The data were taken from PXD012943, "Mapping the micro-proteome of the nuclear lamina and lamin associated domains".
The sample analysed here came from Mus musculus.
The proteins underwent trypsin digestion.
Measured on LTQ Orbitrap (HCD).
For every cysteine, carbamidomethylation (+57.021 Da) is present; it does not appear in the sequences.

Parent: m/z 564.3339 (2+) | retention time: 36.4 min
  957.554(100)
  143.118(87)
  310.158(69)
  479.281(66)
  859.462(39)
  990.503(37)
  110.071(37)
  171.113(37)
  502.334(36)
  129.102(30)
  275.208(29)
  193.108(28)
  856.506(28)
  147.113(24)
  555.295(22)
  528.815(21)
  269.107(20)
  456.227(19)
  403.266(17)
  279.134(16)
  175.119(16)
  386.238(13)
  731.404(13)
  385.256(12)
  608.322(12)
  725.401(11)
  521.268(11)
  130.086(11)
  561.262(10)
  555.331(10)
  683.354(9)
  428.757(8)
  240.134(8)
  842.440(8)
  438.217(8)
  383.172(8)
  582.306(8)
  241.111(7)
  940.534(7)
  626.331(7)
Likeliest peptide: AVTK[Biotin]VQKK (prob. 90%)
Molecular formula: C50H90N14O13S | Theoretical neutral mass: 1126.6532 Da | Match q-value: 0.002 | Neutral mass: 1126.653 Da
Peak assignments: y6 = 957.554, a2 = 143.118, y6²⁺ = 479.281, b2 = 171.113, y4 = 502.334, y1-H2O = 129.102, y2 = 275.208, y5 = 856.506, y1 = 147.113, VTK[Biotin] internal = 555.295, y7²⁺ = 528.815, TK[Biotin] internal = 456.227, y3 = 403.266, y3-NH3 = 386.238, y3-H2O = 385.256, b4-H2O = 608.322, b5 = 725.401, y1-NH3 = 130.086, parent-H2O²⁺ = 555.331, TK[Biotin]VQ internal = 683.354, y5²⁺ = 428.757, TK[Biotin]-H2O internal = 438.217, K[Biotin]VQ internal = 582.306, y6-NH3 = 940.534, b4 = 626.331